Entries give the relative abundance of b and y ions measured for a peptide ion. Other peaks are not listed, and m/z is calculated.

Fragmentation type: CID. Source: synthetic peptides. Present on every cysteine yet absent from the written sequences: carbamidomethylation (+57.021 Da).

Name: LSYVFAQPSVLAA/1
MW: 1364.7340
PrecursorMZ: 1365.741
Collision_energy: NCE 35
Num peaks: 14
557.329 35 y6
610.324 2 b5
681.361 8 b6
685.388 9 y7
756.425 4 y8
809.419 45 b7
903.493 6 y9
906.472 2 b8
993.504 8 b9
1002.562 4 y10
1092.572 74 b10
1165.625 8 y11
1205.656 86 b11
1276.694 100 b12

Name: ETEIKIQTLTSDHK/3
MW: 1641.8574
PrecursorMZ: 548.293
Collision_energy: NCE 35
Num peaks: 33
231.098 3 b2
243.619 3 y4++
284.172 15 y2
294.143 9 y5++
301.163 1 b5++
350.685 10 y6++
357.705 3 b6++
360.140 3 b3
399.199 8 y3
401.209 12 y7++
421.735 1 b7++
465.238 13 y8++
472.258 6 b8++
473.224 3 b4
486.231 25 y4
521.780 23 y9++
528.800 8 b9++
579.324 4 b10++
585.828 50 y10++
587.278 100 y5
601.319 2 b5
622.840 9 b11++
642.370 39 y11++
680.354 4 b12++
700.362 20 y6
706.891 49 y12++
714.403 4 b6
748.883 11 b13++
757.415 9 y13++
801.410 25 y7
929.469 1 y8
943.509 3 b8
1056.594 1 b9

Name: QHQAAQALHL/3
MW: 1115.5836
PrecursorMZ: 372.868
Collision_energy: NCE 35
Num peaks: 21
132.102 6 y1
227.145 10 y4++
233.114 14 b4++
266.125 4 b2
269.161 90 y2
291.174 25 y5++
326.692 16 y6++
332.662 78 b6++
362.211 12 y7++
382.245 27 y3
394.183 2 b3
424.722 4 b8++
426.240 6 y8++
453.282 100 y4
465.220 24 b4
493.252 6 b9++
494.770 6 y9++
536.258 22 b5
581.341 71 y5
652.378 2 y6
664.316 2 b6

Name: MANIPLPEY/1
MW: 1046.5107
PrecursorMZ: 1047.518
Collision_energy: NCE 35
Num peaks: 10
317.128 3 b3
408.177 47 y3
430.212 9 b4
521.261 2 y4
527.265 7 b5
618.313 100 y5
640.349 41 b6
731.397 5 y6
845.440 3 y7
866.444 16 b8

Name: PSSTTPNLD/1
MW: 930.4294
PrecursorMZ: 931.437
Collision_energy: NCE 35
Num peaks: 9
458.225 100 y4
474.219 17 b5
559.272 19 y5
571.272 2 b6
660.320 2 y6
685.315 6 b7
747.352 7 y7
798.399 38 b8
834.384 2 y8

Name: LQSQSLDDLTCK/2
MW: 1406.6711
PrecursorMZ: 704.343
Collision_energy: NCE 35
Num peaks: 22
242.150 21 b2
307.143 6 y2
329.182 6 b3
408.191 14 y3
457.241 4 b4
521.275 11 y4
540.255 2 y9++
544.273 4 b5
583.772 5 y10++
636.302 15 y5
647.801 6 y11++
657.357 5 b6
751.329 26 y6
772.384 6 b7
864.413 19 y7
887.411 5 b8
951.445 37 y8
1000.495 5 b9
1079.504 11 y9
1101.542 3 b10
1166.536 100 y10
1261.573 2 b11

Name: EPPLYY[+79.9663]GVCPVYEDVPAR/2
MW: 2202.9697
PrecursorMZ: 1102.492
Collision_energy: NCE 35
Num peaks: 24
343.209 15 y3
442.277 16 y4
557.304 6 y5
600.303 2 b5
686.347 19 y6
843.332 3 b6
849.410 33 y7
884.376 14 y14++
948.479 3 y8
989.444 30 y16++
999.422 11 b8
1037.971 3 y17++
1045.531 100 y9
1159.453 10 b9
1205.562 63 y10
1304.630 5 y11
1355.574 3 b11
1361.652 31 y12
1518.637 2 b12
1604.682 22 y13
1647.680 1 b13
1762.707 2 b14
1767.745 5 y14
1861.775 4 b15

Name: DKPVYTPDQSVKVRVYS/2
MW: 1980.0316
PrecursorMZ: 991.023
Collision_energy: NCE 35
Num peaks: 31
440.250 2 b4
524.283 8 y4
603.314 4 b5
623.351 7 y5
639.346 5 y11++
689.870 4 y12++
704.361 9 b6
751.446 11 y6
771.402 12 y13++
801.414 6 b7
807.436 5 b14++
820.936 3 y14++
850.515 5 y7
856.970 10 b15++
869.462 87 y15++
916.441 25 b8
933.510 100 y16++
937.547 7 y8
938.502 76 b16++
1044.500 2 b9
1065.605 35 y9
1131.532 2 b10
1180.632 3 y10
1230.600 14 b11
1277.685 75 y11
1358.695 5 b12
1378.733 33 y12
1457.763 4 b13
1541.796 20 y13
1640.864 3 y14
1737.917 5 y15

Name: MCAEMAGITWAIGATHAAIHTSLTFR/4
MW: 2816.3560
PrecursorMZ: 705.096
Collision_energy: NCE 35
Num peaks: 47
292.078 18 b2
363.116 8 b3
423.235 2 y3
431.233 10 y7++
475.925 5 y13+++
487.775 5 y8++
492.158 12 b4
494.932 8 y14+++
523.293 5 y9++
532.627 10 y15+++
536.319 5 y4
556.306 12 y16+++
558.812 10 y10++
618.332 27 y17+++
623.351 15 y5
627.341 15 y11++
652.015 27 y18+++
677.865 18 y12++
689.709 20 y19+++
694.236 12 b6
708.716 5 y20+++
713.383 10 y13++
724.399 18 y6
741.894 100 y14++
751.257 10 b7
761.355 8 b22+++
776.076 80 y22+++
798.436 90 y15++
819.090 48 y23+++
833.955 85 y16++
851.381 2 b16++
861.458 12 y7
864.341 10 b8
886.899 8 b17++
922.418 8 b18++
926.995 58 y17++
965.389 15 b9
974.542 8 y8
977.518 70 y18++
978.960 18 b19++
1034.060 5 y19++
1045.579 2 y9
1062.571 35 y20++
1098.090 25 y21++
1163.610 12 y22++
1222.505 5 b11
1228.131 5 y23++

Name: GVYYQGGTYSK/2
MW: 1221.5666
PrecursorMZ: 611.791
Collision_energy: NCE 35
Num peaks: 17
234.145 5 y2
320.160 19 b3
397.208 8 y3
452.214 2 y8++
483.224 10 b4
498.256 5 y4
533.746 100 y9++
555.277 8 y5
583.280 5 y10++
668.304 4 b6
725.325 2 b7
740.357 35 y7
826.373 2 b8
903.421 37 y8
989.436 4 b9
1066.484 18 y9
1076.468 4 b10

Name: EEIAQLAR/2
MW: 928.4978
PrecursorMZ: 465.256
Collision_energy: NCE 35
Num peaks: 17
175.119 14 y1
244.153 1 y4++
246.156 55 y2
259.092 8 b2
279.672 3 y5++
336.214 25 y6++
359.240 100 y3
372.177 9 b3
400.735 1 y7++
443.214 4 b4
487.299 52 y4
558.336 51 y5
571.272 2 b5
671.420 20 y6
684.356 2 b6
755.393 4 b7
800.462 1 y7